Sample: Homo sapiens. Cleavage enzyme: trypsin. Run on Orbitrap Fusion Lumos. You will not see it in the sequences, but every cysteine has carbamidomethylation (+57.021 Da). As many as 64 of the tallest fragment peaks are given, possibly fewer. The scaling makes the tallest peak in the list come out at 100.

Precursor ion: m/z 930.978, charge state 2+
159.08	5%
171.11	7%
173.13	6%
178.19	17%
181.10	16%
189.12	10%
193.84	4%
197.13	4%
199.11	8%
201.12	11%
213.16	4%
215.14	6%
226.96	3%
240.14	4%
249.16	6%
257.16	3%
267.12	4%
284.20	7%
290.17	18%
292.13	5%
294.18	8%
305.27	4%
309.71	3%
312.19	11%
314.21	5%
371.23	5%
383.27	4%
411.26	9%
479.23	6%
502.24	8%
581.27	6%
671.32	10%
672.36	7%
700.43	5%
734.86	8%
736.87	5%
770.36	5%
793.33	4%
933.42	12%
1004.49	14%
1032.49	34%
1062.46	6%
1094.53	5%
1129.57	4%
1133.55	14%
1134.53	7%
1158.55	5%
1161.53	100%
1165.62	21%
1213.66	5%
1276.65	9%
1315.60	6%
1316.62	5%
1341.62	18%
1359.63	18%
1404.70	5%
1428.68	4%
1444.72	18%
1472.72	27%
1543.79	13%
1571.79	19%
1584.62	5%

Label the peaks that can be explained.
b10+ 1161.53
b9+ 1032.49
b13+ 1472.72
b14+ 1571.79
b12-H2O+ 1341.62
b12+ 1359.63
y3+ 290.17
a13+ 1444.72
int PT-H2O 181.10
a10+ 1133.55
a14+ 1543.79
b8+ 933.42
int PTI 312.19
int VT 201.12
b12-H2O++ 671.32
y2+ 189.12
int PTIV 411.26
int PT 199.11
b4+ 502.24
int PTI-H2O 294.18
y2-H2O+ 171.11
b10++ 581.27
int VT-CO 173.13
int TI 215.14
int TG 159.08
y4-H2O+ 371.23
b7+ 770.36
b13++ 736.87
int TIV 314.21
y7+ 700.43
int IV 213.16

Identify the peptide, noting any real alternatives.
VMDRPGNYVEPTIVTGL 99%